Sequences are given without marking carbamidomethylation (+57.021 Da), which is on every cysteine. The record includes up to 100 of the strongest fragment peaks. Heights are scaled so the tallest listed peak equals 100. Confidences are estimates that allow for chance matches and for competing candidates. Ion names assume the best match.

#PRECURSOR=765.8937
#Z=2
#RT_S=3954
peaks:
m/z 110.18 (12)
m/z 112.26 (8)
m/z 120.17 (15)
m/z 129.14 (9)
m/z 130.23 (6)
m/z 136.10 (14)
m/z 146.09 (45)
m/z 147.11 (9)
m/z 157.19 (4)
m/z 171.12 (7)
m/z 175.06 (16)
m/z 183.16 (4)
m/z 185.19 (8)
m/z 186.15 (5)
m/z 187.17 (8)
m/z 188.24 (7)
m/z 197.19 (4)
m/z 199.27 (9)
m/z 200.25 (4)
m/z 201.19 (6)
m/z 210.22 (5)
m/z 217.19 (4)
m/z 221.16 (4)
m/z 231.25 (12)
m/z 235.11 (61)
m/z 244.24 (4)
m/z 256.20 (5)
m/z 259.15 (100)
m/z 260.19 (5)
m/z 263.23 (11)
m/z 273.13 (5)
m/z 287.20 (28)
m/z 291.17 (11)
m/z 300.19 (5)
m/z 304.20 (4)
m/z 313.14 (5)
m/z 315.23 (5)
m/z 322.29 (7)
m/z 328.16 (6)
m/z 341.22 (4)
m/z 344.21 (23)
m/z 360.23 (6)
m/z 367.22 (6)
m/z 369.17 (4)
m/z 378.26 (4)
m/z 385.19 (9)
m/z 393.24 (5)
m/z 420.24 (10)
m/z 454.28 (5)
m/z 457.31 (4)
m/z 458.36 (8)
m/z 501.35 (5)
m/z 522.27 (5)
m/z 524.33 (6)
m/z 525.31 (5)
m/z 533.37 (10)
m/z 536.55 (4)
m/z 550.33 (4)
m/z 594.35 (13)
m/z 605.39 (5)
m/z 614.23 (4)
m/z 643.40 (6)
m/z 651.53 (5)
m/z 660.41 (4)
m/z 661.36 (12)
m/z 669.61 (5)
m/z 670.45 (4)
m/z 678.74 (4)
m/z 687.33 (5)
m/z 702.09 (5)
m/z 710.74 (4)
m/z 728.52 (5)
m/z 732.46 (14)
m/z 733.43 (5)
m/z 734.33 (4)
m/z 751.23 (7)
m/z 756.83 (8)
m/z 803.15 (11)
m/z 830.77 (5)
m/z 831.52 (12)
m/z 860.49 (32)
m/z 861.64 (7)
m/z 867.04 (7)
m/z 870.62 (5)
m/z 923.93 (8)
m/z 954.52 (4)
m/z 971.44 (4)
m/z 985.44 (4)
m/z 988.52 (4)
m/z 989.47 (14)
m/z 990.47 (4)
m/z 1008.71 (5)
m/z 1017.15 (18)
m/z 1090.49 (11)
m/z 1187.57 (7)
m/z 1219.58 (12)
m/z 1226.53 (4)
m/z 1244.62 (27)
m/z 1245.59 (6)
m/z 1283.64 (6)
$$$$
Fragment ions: a1 (112.26), Imm-F (120.17), y1-H2O (129.14), y1 (147.11), y2-NH3 (217.19), a2 (259.15), y3-H2O (273.13), b2 (287.20), y3 (291.17), b3 (344.21), y4 (420.24), b5-H2O (524.33), y5 (533.37), y12++ (594.35), y6 (661.36), y7 (732.46), y7 isotope (733.43), y9 (860.49), y9 isotope (861.64), y10-H2O (971.44), y10 (989.47), y10 isotope (990.47), y11 (1090.49), y12 (1187.57), y13-H2O (1226.53), y13 (1244.62), y13 isotope (1245.59)
Best hit: (+26.02)-IFGPTEGAAQLEGSK, probable
Calculated monoisotopic mass: 1529.7726 Da
Error: +0.2 ppm
Explained intensity: 42%
Cleavages seen: 11 of 14
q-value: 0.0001
Neutral mass: 1529.773 Da
Order not fixed by the main ion series: I1-F2, G7-A8, G13-S14

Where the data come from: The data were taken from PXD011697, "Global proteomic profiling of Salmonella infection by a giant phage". Sample organism: Salmonella phage SPN3US. The sample: material: cells; medium: M9CA medium with glucose. Proteins were cut into peptides with trypsin. Tandem mass spectra were obtained on Orbitrap Fusion Lumos. MS2 resolution: low (0.5 m/z tolerance).